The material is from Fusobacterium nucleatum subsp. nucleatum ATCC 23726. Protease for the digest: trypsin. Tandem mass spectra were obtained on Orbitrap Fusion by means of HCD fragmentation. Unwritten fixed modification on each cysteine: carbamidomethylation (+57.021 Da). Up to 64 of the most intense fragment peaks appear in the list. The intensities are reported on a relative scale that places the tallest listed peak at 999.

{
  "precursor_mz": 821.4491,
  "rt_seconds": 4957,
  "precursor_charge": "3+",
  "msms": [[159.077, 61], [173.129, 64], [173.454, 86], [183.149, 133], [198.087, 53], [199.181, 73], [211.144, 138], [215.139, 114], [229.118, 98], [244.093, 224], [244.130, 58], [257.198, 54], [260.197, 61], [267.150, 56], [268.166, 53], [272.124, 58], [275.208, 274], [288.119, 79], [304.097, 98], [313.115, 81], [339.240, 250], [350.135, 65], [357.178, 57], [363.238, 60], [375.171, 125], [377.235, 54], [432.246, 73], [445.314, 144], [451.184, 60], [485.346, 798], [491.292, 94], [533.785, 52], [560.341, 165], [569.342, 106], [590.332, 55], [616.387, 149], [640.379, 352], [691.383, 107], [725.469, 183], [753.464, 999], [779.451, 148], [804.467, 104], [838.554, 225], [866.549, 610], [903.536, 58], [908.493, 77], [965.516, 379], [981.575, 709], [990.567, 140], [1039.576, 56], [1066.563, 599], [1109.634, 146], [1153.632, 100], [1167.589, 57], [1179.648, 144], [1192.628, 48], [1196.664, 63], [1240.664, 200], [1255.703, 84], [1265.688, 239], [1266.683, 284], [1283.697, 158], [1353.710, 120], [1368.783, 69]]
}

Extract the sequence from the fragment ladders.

Precursor m/z 821.4491, charge 3+, neutral mass 2461.325 Da.

Reading from the C-terminal end, the y series starts at water plus a proton (19.018):
y2 275.208: +256.190 = a mass that would fit K + K
y4 485.346: +210.138 = a gap, perhaps L/I + P
y5 616.387: +131.041 = M
y6 779.451: +163.064 = Y
y7 908.493: +129.042 = E
y8 965.516: +57.023 = G
y9 1066.563: +101.047 = T
y10 1179.648: +113.085 = L/I
y11 1266.683: +87.035 = S
y12 1353.710: +87.027 = S
From the last y ion to the intact peptide (MH+): 1108.62 = a gap that this step does not resolve

b series read N-terminus first; origin at a proton (1.007):
b ion 569.342: +568.335 = a gap that this step does not resolve
b ion 640.379: +71.037 = A
b ion 753.464: +113.085 = L/I
b ion 866.549: +113.085 = L/I
b ion 981.575: +115.026 = D
b ion 1109.634: +128.059 = Q
b ion 1196.664: +87.030 = S
b ion 1283.697: +87.033 = S

So far the sequence reads [568.335]ALLDQSSLTGEYM[210.138][256.190], with masses in place of the unread parts. Any L could be I.

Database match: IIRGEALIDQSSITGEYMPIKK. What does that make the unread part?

Gap 568.335 -> IIRGE (568.333)
Gap 210.138 -> PI (210.137)
Gap 256.190 -> KK (256.190)
The peptide's calculated mass is 2461.325 Da.

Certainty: 99%
Fragment assignments:
275.21 y2 +KK
485.35 y4 +PI
616.39 y5 +M
779.45 y6 +Y
908.49 y7 +E
965.52 y8 +G
1066.56 y9 +T
533.79 y9++
1179.65 y10 +I
590.33 y10++
1266.68 y11 +S
1353.71 y12 +S
569.34 b5
640.38 b6 +A
753.46 b7 +L
377.24 b7++
866.55 b8 +I
981.58 b9 +D
491.29 b9++
1109.63 b10 +Q
1196.66 b11 +S
1283.70 b12 +S
257.20 y2-H2O
1265.69 b12-H2O
199.18 a2
725.47 a7
838.55 a8
1255.70 a12
159.08 internal TG
183.15 internal PI-CO
211.14 internal PI
215.14 internal IT
229.12 internal ID
244.09 internal DQ
288.12 internal TGE
339.24 internal PIK
350.14 internal GEY
357.18 internal IDQ
451.18 internal TGEY